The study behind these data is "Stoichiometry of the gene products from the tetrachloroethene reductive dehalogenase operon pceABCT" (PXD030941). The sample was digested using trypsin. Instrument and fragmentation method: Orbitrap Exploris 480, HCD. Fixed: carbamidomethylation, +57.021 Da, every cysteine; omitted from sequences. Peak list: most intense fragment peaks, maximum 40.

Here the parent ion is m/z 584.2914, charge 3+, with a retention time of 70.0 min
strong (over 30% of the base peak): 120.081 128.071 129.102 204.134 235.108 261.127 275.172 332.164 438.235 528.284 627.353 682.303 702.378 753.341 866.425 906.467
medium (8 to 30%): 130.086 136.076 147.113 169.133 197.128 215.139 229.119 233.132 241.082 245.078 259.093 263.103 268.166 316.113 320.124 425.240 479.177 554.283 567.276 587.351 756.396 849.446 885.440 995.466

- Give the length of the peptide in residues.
  Its length is 16 residues.

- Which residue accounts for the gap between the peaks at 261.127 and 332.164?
  The distance between the peaks is 71.037, which fits the residue mass of alanine (A), 71.037.

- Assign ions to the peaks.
  147.113,y1
204.134,y2
275.172,y3
438.235,y4
567.276,y5
682.303,y6
753.341,y7
866.425,y8
995.466,y9
261.127,b2
332.164,b3
528.284,b5
627.353,b6
756.396,b7
885.440,b8
129.102,y1-H2O
130.086,y1-NH3
197.128,b2-CH4SO
268.166,b3-CH4SO
233.132,a2
229.119,VE internal
235.108,YA internal
241.082,EE-H2O internal
245.078,DE internal
259.093,EE internal
316.113,ADE internal
425.240,PVVE internal
479.177,ADEY internal
554.283,PVVEE internal
136.076,Y immonium

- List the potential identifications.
  M(+15.99)IAPVVEELADEYAGK
ID confidence: 99%

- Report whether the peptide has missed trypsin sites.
  None.

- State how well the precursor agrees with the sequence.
  Theoretical m/z 584.2904; mass error +1.6 ppm.

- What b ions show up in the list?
  b2, b3, b5, b6, b7 and b8.

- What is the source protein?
  Thioredoxin (trxA, A0A857DJF5), residues 39 to 54.